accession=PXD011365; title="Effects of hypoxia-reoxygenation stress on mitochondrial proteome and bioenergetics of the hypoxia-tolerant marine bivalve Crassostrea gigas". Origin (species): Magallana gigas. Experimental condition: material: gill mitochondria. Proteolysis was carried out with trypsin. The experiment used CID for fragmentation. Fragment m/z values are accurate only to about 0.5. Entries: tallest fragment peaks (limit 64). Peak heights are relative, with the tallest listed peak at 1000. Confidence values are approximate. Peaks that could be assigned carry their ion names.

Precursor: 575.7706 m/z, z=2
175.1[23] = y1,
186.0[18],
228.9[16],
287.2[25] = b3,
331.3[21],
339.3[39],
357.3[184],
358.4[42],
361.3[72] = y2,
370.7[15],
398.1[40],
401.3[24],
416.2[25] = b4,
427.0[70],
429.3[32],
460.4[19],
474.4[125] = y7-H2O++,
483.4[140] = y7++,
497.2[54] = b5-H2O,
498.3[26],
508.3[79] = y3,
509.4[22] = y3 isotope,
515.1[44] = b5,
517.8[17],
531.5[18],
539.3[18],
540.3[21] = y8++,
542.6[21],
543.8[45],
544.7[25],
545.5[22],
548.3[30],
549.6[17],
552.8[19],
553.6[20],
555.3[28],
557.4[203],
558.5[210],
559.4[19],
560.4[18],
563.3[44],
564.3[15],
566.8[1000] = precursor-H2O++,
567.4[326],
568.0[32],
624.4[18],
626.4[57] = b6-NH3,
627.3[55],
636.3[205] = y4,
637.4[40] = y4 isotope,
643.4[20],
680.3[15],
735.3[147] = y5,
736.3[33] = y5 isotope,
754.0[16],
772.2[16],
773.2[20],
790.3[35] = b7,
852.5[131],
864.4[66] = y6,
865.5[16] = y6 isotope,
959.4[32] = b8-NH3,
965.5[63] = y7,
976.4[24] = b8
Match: ANTEVQM(+15.99)WR
Confidence: 0.99
Other contenders: -
PTMs: oxidation on M7; Elemental formula: C48H75N15O16S; Precursor error: +2.6 ppm; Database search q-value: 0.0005; Protein match: Paramyosin (CGI_10025110, K1R1B3); Residues: 381-389; Order not shown by the fragments: none